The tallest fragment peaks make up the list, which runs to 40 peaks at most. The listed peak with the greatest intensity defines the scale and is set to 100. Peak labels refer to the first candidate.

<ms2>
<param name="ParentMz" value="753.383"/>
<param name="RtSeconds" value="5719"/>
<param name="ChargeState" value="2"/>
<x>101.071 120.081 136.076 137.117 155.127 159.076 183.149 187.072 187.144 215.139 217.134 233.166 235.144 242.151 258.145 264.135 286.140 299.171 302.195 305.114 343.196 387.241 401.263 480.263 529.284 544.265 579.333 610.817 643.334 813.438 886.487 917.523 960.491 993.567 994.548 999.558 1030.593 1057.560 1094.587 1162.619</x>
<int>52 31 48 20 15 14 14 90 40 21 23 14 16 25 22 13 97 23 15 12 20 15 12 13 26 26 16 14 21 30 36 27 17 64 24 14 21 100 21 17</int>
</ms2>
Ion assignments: y1 at 155.127; y5 at 544.265; y6 at 643.334; y8 at 813.438; y10 at 1057.560; y10^2+ at 529.284; y11^2+ at 610.817; b2 at 187.072; b3 at 286.140; y1-18 at 137.117; y5-64 at 480.263; y6-64 at 579.333; y10-64 at 993.567; a2 at 159.076; a3 at 258.145; Imm-F at 120.081; Imm-Y at 136.076
Match: GEVYPFGIVGM(+15.99)ANK(+8.01)
Conf.: confident, 99%
Intensity explained: 57%
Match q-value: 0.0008
From protein: Cold shock domain-containing protein E1 (CSDE1, O75534)

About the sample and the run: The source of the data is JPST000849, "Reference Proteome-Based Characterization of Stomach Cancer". Taxonomy: Homo sapiens. Experimental condition: strain: MKN-45; material: cells; health: stomach cancer; fraction: fraction 7. Proteolysis was carried out with trypsin. Recorded with HCD fragmentation (instrument: Q Exactive).